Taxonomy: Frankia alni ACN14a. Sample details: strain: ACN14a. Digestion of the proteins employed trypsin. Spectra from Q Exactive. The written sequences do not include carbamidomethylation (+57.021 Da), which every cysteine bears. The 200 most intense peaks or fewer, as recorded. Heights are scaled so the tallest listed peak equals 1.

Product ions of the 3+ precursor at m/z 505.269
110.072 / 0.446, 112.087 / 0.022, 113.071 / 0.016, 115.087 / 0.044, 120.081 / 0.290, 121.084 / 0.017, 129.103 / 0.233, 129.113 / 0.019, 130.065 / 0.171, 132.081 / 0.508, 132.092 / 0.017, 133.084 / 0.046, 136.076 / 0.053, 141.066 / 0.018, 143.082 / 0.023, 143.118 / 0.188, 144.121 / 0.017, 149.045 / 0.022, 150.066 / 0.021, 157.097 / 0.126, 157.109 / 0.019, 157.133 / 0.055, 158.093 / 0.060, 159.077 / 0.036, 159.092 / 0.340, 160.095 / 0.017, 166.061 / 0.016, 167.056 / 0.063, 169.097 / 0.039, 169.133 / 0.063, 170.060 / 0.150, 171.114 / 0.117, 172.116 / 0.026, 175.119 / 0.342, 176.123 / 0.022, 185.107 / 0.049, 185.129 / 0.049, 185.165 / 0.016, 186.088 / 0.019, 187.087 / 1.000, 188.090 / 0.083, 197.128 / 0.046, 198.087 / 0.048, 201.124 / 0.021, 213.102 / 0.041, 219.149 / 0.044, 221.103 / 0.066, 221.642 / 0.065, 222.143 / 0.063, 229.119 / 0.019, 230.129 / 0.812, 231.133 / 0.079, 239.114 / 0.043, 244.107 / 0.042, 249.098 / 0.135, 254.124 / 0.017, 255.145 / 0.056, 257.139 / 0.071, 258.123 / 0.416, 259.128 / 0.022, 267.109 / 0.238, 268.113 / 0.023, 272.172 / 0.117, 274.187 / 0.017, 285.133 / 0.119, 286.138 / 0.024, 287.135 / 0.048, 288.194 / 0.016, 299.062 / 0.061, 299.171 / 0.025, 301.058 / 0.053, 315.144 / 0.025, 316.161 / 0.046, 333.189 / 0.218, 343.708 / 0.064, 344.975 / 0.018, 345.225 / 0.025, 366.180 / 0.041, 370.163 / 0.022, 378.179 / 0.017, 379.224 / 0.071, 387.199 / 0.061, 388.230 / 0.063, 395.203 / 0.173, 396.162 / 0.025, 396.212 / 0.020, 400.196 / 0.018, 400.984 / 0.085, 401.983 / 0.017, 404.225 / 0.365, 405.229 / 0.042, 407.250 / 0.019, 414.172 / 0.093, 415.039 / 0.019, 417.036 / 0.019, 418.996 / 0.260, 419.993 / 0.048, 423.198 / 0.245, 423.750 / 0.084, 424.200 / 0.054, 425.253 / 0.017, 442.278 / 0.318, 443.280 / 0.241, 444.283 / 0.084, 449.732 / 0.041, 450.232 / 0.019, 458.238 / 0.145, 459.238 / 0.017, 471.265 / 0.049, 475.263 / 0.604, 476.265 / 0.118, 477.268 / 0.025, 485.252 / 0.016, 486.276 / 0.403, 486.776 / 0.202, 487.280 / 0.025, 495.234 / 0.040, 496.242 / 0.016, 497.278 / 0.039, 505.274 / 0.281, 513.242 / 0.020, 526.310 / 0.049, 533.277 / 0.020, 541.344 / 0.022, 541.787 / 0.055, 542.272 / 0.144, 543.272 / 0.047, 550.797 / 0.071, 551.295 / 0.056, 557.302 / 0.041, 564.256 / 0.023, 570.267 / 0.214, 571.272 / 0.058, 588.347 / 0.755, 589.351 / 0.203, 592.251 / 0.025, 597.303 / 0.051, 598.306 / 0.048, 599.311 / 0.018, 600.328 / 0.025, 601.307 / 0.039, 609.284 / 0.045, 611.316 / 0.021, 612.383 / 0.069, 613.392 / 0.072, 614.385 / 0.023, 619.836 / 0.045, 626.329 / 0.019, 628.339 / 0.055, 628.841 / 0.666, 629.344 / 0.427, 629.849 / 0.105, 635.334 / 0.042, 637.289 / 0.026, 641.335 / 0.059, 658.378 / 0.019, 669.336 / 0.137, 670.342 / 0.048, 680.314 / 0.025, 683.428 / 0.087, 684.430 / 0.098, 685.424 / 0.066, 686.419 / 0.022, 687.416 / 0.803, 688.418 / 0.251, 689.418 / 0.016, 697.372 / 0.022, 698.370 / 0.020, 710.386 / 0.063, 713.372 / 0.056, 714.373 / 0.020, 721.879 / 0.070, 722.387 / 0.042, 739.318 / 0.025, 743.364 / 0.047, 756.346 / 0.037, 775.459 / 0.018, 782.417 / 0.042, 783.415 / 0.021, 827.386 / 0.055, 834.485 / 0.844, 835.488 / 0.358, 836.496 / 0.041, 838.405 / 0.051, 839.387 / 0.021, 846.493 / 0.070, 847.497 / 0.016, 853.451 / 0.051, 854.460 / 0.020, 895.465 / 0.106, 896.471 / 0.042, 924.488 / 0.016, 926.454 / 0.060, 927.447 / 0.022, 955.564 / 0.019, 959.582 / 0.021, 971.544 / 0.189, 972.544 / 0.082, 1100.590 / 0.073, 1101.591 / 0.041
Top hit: AWGVEHFVLAAGTR, almost certain
Elemental formula: C70H104N20O18
Share of listed intensity explained: 60%
Bonds covered: 12 of 13
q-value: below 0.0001
Protein: 1D-myo-inositol 2-acetamido-2-deoxy-alpha-D-glucopyranoside deacetylase 2 (mshB2, Q0RCR9)
Protein's organism: Frankia alni
Observed mass: 1512.785 Da
What each peak is: 110.072 [imm H]; 112.087 [imm R-17]; 115.087 [AA-28 internal]; 120.081 [imm F]; 121.084 [imm F 13C]; 129.103 [GV-28 internal]; 129.113 [imm R]; 141.066 [GT-18 internal]; 143.082 [AA internal]; 157.097 [GV internal]; 157.109 [y1-18]; 157.133 [LA-28 internal]; 158.093 [y1-17]; 159.077 [GT internal]; 159.092 [imm W]; 160.095 [imm W 13C]; 175.119 [y1]; 176.123 [y1 13C]; 185.129 [LA internal]; 201.124 [VE-28 internal]; 229.119 [VE internal]; 230.129 [a2]; 231.133 [a2 13C]; 239.114 [EH-28 internal]; 244.107 [WG internal]; 249.098 [EH-18 internal]; 257.139 [HF-28 internal]; 258.123 [b2]; 259.128 [b2 13C]; 267.109 [EH internal]; 268.113 [EH internal 13C]; 285.133 [HF internal]; 286.138 [GVE internal]; 315.144 [b3]; 316.161 [y3-17]; 333.189 [y3]; 366.180 [VEH internal]; 387.199 [y4-17]; 404.225 [y4]; 405.229 [y4 13C]; 423.198 [GVEH internal]; 424.200 [GVEH internal 13C]; 458.238 [y5-17]; 459.238 [y5-17 13C]; 475.263 [y5]; 476.265 [y5 13C]; 477.268 [y5 13C2]; 486.276 [y9(2+)]; 486.776 [y9(2+) 13C]; 487.280 [y9(2+) 13C2]; 541.787 [y10-18(2+)]; 550.797 [y10(2+)]; 551.295 [y10(2+) 13C]; 588.347 [y6]; 589.351 [y6 13C]; 600.328 [y11(2+)]; 619.836 [y12-18(2+)]; 628.841 [y12(2+)]; 629.344 [y12(2+) 13C]; 629.849 [y12(2+) 13C2]; 680.314 [b6]; 687.416 [y7]; 688.418 [y7 13C]; 689.418 [y7 13C2]; 713.372 [y13-17(2+)]; 721.879 [y13(2+)]; 722.387 [y13(2+) 13C]; 827.386 [b7]; 834.485 [y8]; 835.488 [y8 13C]; 836.496 [y8 13C2]; 926.454 [b8]; 971.544 [y9]; 972.544 [y9 13C]; 1100.590 [y10]; 1101.591 [y10 13C]
Likely interfering peptide: AVTNAVSAIAAVPAVR, charge 3, m/z 503.96; its peaks: 171.114 [b2]; 274.187 [y2]; 345.225 [y3]; 442.278 [y4]; 541.344 [y5]; 612.383 [y6]